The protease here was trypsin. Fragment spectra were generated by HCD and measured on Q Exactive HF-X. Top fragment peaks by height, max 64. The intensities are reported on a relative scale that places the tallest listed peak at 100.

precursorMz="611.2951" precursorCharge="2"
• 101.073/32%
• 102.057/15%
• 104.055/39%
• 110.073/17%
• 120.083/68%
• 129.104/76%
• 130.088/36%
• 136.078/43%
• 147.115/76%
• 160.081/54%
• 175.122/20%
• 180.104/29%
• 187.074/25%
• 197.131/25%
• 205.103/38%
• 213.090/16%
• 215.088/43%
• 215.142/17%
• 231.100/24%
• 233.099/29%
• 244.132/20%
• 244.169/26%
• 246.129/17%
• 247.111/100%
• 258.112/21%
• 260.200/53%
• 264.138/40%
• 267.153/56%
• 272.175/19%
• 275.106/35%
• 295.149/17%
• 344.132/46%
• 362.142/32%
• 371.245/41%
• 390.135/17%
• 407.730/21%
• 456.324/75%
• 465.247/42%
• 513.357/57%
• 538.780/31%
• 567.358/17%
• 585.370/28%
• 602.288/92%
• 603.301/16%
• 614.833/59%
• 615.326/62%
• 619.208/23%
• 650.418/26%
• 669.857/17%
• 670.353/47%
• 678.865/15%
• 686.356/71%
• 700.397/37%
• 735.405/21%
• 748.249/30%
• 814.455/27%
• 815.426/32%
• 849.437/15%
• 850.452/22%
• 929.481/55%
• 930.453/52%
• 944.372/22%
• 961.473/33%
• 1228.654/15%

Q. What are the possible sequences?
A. QYDDDEPVLK
Certainty: very strong, 99%

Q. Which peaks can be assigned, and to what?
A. 101.073 a1; 102.057 immonium E; 129.104 y1-H2O; 130.088 y1-NH3; 136.078 immonium Y; 147.115 y1; 260.200 y2; 264.138 a2; 275.106 b2-NH3; 390.135 b3-NH3; 456.324 y4; 567.358 y5-H2O; 585.370 y5; 602.288 precursor-H2O^2; 619.208 b5-H2O; 700.397 y6; 748.249 b6-H2O; 815.426 y7; 930.453 y8; 944.372 b8-H2O

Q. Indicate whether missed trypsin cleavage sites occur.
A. There are none.

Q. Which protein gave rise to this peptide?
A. Spermidine/putrescine import ATP-binding protein PotA (potA, A0AAW9JMG4, Carnobacterium maltaromaticum), residues 15 to 24.

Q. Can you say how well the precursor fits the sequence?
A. The calculated m/z equals 611.2853; accordingly, the error equals +16.0 ppm.